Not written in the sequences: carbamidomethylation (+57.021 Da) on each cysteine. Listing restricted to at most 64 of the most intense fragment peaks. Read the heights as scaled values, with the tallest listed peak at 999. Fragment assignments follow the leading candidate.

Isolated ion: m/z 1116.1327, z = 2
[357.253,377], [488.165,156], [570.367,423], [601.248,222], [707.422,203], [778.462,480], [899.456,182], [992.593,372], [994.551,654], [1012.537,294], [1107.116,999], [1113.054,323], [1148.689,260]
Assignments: y3 357.253, y6 570.367, y7 707.422, y8 778.462, y10 992.593, y12 1148.689, b4 488.165, b5 601.248, b8 899.456, b9 1012.537, b20^2 994.551, precursor-H2O^2 1107.116
Assignment: NDEELGKLLAGVTIAHGGVIPK
ID confidence: secure
Lower-ranked matches: -
Modified residues: none; Calculated mass: 2230.2321 Da; Precursor mass error: +8.4 ppm; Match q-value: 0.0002; Observed mass: 2230.251 Da

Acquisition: The sample originates from Hordeum vulgare. Formaldehyde-fixed flow-sorted chromosomes were decrosslinked by heat, DNA digested by nuclease, proteins digested with trypsin in-gel or in-solution, peptides fractionated by SCX or reversed-phase microgradient, then nanoLC-MS/MS on a maXis UHR-Q-TOF, top-5 data-dependent CID. Recorded for this sample: strain: Morex. Protease: trypsin. Instrument of acquisition: maXis.